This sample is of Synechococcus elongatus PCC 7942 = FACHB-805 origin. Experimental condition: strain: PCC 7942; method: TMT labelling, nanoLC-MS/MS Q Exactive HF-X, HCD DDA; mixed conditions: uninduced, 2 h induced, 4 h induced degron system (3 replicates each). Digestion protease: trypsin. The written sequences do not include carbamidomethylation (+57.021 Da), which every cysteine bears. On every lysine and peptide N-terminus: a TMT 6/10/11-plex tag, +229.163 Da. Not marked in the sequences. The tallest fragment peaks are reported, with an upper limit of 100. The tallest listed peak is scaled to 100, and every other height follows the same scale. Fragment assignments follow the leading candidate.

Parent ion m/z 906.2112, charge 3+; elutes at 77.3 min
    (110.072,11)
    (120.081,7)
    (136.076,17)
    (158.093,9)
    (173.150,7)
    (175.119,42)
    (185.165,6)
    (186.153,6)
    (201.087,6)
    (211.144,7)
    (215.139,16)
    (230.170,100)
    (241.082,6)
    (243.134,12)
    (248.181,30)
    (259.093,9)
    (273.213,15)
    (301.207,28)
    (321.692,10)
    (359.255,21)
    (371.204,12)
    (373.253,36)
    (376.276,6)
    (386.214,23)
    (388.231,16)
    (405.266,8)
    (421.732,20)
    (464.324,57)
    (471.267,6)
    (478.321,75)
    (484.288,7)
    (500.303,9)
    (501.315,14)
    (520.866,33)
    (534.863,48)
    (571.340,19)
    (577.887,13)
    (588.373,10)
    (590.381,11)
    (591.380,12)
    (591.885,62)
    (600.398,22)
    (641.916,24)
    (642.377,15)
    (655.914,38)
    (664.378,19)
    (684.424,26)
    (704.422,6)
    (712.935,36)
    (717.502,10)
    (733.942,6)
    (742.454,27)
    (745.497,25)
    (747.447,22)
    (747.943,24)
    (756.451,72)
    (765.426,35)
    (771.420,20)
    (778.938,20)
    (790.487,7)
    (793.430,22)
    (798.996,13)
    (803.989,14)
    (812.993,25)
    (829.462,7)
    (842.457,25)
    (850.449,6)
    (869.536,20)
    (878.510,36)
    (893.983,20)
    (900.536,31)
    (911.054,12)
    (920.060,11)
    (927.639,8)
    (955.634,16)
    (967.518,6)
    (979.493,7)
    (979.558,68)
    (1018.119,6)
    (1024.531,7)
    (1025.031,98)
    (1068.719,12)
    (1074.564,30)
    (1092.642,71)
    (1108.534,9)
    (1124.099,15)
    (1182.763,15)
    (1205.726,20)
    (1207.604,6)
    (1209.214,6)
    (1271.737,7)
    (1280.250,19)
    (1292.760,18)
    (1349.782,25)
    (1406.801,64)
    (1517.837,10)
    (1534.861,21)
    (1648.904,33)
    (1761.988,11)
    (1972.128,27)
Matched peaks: 175.12 [y1], 388.23 [y4], 501.32 [y5], 664.38 [y6], 765.43 [y7], 878.51 [y8], 979.56 [y9], 1092.64 [y10], 1205.73 [y11], 1292.76 [y12], 1349.78 [y13], 1406.80 [y14], 1534.86 [y15], 1648.90 [y16], 1761.99 [y17], 1972.13 [y19], 301.21 [b1], 745.50 [b3], 373.25 [b3^2], 955.63 [b5], 478.32 [b5^2], 1068.72 [b6], 534.86 [b6^2], 1182.76 [b7], 591.89 [b7^2], 655.91 [b8^2], 684.42 [b9^2], 712.94 [b10^2], 756.45 [b11^2], 812.99 [b12^2], 869.54 [b13^2], 920.06 [b14^2], 158.09 [y1-17], 371.20 [y4-17], 484.29 [y5-17], 1517.84 [y15-17], 704.42 [b10-17^2], 747.45 [b11-18^2], 747.94 [b11-17^2], 803.99 [b12-18^2], 911.05 [b14-18^2], 1018.12 [b16-18^2], 273.21 [a1], 717.50 [a3], 927.64 [a5], 900.54 [precursor-17^3], 211.14 [PL internal], 215.14 [LT internal], 136.08 [immonium Y], 230.17 [intact tag]
Candidate: ASKPLLNQGGSILTLTYLGGVR
Estimated probability: 99%
PTMs: only the fixed ones
Formula: C117[13C]8H212N30[15N]2O34
Monoisotopic mass: 2715.6053 Da
Share of listed intensity explained: 63%
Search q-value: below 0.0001
Observed mass: 2715.612 Da